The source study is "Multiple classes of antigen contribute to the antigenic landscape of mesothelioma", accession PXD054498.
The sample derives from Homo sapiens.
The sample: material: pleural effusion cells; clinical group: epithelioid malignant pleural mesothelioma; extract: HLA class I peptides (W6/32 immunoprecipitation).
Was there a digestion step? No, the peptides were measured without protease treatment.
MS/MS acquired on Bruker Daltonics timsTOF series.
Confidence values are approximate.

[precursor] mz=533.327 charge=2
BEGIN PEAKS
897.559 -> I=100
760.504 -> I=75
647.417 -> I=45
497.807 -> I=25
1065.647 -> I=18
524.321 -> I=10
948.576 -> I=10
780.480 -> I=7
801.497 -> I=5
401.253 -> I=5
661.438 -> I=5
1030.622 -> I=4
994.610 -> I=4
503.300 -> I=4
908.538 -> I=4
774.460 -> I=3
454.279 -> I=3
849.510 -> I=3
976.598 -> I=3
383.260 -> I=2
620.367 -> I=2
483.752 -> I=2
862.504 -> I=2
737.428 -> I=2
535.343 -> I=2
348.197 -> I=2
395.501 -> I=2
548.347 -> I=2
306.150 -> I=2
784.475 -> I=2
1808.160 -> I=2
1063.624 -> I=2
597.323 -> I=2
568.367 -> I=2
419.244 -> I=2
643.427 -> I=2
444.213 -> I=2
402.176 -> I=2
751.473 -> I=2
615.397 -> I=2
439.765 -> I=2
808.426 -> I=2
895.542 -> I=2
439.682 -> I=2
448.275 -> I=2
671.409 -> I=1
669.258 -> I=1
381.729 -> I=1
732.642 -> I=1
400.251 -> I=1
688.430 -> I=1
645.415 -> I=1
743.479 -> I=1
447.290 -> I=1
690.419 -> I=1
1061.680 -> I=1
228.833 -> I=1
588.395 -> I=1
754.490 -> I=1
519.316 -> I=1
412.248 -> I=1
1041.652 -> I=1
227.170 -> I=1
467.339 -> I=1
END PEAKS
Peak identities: 227.17 [LL internal], 306.15 [b3], 348.20 [PHL internal], 401.25 [b7++], 419.24 [b4], 497.81 [y8++], 524.32 [precursor-H2O++], 647.42 [y5], 671.41 [b6-NH3], 688.43 [b6], 743.48 [y6-NH3], 760.50 [y6], 784.48 [b7-NH3], 801.50 [b7], 897.56 [y7], 948.58 [b8], 994.61 [y8], 1065.65 [precursor]
Candidate peptides:
  APHLLRLFV (99%)
Modifications: none
Molecular formula: C52H84N14O10
Calculated mass: 1064.6495 Da
Backbone bonds with an ion: 7 of 8
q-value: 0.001
Measured neutral mass: 1064.639 Da
Order taken from the database: L5-R6